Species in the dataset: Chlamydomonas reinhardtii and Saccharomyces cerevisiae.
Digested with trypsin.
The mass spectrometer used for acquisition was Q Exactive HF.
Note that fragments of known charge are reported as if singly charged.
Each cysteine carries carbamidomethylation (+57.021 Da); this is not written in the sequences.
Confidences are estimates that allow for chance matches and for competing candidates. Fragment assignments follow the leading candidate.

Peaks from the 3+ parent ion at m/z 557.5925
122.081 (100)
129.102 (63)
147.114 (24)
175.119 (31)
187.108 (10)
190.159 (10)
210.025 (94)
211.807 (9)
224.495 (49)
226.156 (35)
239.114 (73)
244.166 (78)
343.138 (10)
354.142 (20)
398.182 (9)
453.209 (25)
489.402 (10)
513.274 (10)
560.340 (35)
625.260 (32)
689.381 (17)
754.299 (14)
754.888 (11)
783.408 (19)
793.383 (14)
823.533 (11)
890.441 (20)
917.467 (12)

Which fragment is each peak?
y1 +K (147.11); y2 +P (244.17); y5 +STK (560.34); y6 +E (689.38); y9 +GGN (917.47); b2 +TH (239.11); b3 +D (354.14); b4 +V (453.21); b6 +GD (625.26); b7 +E (754.30); y1-H2O (129.10); y2-H2O (226.16)

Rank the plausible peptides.
THDVGDEGGNESTKPK
Chance of being right: 0.99
Next best: nothing close

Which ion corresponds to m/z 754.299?
m/z 754.299 is identified as b7, representing the first 7 residues (THDVGDE), charge 1+.

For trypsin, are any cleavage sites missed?
Missed cleavages: none.